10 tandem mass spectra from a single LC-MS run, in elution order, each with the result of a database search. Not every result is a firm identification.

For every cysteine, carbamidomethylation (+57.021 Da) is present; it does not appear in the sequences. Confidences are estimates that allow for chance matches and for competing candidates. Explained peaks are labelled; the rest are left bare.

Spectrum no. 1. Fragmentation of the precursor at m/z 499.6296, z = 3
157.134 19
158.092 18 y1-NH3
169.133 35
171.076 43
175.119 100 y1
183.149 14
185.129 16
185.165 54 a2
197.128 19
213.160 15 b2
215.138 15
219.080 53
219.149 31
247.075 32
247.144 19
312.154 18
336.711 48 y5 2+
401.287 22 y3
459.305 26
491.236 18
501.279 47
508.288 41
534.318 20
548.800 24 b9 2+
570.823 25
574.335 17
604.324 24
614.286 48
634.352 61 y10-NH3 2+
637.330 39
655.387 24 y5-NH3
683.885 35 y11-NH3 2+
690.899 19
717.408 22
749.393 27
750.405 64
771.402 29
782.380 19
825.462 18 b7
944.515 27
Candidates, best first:
1) LVMRPLDRDILR [medium]
Apparently also in the isolation window: DRLDNPAILMGQR, 3+, precursor 500.26. Ions: y4 491.236, y5 604.324, b5 614.286, y6 717.408, b7 782.380

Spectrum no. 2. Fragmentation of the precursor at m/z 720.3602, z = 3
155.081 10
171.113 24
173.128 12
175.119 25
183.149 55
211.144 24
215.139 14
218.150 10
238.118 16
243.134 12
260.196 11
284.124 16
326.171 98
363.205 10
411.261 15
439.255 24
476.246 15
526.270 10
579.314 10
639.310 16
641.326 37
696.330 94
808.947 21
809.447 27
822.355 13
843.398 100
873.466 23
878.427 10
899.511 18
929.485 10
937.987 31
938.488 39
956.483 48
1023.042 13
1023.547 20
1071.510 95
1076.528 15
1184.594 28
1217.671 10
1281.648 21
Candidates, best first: not identified
Some peaks fit a peptide that may have been co-isolated: GTPLDLFGYTAER, 2+, precursor 720.36. Ions: y1 175.119, y4 476.246, y5 639.310, y6 696.330, y7 843.398, y8 956.483, y9 1071.510, y10 1184.594, y11 1281.648

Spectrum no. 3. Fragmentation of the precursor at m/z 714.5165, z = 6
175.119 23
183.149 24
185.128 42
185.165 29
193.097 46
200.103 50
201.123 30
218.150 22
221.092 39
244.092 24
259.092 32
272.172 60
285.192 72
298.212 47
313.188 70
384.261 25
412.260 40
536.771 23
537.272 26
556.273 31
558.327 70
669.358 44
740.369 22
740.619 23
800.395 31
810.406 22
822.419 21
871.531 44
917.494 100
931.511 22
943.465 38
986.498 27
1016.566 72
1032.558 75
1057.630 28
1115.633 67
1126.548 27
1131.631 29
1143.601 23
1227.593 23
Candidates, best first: unknown

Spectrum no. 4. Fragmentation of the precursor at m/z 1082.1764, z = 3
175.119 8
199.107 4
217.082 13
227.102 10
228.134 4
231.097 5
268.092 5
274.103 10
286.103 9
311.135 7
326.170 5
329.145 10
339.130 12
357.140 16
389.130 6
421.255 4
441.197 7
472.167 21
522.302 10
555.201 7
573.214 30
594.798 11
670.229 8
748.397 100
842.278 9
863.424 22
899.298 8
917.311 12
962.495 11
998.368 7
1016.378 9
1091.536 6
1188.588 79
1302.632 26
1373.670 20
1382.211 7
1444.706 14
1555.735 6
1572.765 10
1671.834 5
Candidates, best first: no confident match

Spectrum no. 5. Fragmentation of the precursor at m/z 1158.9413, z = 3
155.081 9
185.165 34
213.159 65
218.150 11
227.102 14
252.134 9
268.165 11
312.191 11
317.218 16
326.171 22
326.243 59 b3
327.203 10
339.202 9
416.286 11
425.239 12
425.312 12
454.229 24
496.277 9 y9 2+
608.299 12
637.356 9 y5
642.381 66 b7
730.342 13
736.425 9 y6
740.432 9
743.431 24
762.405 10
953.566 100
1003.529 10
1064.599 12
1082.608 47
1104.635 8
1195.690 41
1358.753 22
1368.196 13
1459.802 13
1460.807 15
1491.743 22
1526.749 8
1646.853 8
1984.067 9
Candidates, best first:
1) ILVTGGTGSFGTRFISRVLQDYDPSAVIVYSR [low]

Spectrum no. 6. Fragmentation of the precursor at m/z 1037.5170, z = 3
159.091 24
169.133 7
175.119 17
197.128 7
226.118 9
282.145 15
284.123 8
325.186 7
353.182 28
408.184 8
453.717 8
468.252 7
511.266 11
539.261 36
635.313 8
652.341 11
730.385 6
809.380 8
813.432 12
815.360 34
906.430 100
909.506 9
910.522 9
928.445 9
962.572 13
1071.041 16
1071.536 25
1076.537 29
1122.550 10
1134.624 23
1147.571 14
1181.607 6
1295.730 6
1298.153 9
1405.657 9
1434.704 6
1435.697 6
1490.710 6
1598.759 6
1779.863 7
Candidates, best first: no peptide assigned

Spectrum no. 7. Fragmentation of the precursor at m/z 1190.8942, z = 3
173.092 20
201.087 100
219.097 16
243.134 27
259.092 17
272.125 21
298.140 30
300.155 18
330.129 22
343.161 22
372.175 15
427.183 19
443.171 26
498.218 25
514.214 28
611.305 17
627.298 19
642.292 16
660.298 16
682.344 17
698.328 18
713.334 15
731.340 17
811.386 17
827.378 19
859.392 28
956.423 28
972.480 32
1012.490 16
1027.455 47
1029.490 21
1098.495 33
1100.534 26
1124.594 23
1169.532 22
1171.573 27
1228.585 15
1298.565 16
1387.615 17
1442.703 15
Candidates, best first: unassigned

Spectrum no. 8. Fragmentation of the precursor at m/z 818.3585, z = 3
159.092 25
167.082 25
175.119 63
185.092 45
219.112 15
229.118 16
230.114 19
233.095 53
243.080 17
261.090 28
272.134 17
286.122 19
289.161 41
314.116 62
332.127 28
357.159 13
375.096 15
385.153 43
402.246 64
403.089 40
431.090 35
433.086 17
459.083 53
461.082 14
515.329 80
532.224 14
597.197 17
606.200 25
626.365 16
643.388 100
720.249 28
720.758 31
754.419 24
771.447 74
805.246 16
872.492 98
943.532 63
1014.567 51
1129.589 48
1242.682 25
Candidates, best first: unassigned

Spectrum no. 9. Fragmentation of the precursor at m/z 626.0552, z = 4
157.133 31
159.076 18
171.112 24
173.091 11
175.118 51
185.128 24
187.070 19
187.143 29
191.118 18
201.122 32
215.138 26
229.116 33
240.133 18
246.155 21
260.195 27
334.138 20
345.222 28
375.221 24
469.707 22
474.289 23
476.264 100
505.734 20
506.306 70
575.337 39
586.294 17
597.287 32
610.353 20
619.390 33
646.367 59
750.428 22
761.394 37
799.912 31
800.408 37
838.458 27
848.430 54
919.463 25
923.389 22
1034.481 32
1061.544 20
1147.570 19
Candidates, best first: unidentified
Some peaks fit a peptide that may have been co-isolated: IEKPAAVEAFDAILDASDGIMVAR, 4+, precursor 626.33. Ions: y1 175.118, y2 246.155, y3 345.222, y4 476.264, b6 610.353, y6 646.367, y7 761.394, y8 848.430, y9 919.463

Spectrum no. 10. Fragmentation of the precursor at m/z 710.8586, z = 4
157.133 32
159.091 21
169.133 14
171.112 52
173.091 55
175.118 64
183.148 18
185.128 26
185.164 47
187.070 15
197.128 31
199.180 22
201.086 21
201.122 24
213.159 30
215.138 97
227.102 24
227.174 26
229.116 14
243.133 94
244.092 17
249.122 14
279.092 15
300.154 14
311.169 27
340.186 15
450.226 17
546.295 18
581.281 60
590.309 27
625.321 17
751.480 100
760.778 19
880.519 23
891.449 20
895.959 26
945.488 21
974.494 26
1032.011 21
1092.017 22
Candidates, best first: not identified

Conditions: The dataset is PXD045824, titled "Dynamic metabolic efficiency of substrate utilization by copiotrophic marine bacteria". The study's record names Alteromonas macleodii and Ruegeria pomeroyi DSS-3. enzyme=trypsin. The instrument was Orbitrap Fusion.